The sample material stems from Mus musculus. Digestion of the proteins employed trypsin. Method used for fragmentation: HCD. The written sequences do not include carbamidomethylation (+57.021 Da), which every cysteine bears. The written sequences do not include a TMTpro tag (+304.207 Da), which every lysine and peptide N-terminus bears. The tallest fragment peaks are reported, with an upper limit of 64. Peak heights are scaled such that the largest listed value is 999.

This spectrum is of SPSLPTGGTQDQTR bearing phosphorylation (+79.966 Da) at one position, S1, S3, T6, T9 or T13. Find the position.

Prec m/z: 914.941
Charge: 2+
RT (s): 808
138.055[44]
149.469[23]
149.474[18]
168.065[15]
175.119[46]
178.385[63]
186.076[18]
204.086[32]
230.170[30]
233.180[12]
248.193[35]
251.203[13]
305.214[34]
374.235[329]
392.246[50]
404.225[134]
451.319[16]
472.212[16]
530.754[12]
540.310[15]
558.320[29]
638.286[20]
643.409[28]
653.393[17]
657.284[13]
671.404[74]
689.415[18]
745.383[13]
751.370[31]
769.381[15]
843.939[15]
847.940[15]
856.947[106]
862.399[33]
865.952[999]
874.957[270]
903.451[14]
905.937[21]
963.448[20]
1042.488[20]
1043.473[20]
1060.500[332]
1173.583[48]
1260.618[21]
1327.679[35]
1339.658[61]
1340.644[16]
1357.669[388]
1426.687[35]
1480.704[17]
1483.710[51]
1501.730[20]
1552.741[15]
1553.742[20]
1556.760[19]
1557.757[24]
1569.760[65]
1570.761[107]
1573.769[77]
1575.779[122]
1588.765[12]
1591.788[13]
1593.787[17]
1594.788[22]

The evidence from b1 at 472.212, y12 at 1260.618 and y13 at 1357.669 fits S1 and not S3. The assignment to S1 agrees with y10 at 1060.500, y11 at 1173.583 and y13 at 1357.669, while the assignment to T6 does not. Compatible with y10 at 1060.500, y11 at 1173.583 and y13 at 1357.669: S1. Not compatible: T9. The modification is on S1: S[Phospho]PSLPTGGTQDQTR.

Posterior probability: 99%
Annotated peaks:
prec-H3PO4++ 865.952
y13 1357.669
y10 1060.500
y3 404.225
b4-H3PO4 671.404
y13-H2O 1339.658
y11 1173.583
y1 175.119
b11-H3PO4 1327.679
tag ion 305.214
y8 862.399
b4-H2O 751.370
b3-H3PO4 558.320
prec-H2O++ 905.937
y12 1260.618
b3-H2O 638.286
y10-NH3 1043.473
y9 963.448
y10-H2O 1042.488
b1 472.212
y13-NH3 1340.644
b4 769.381
y10++ 530.754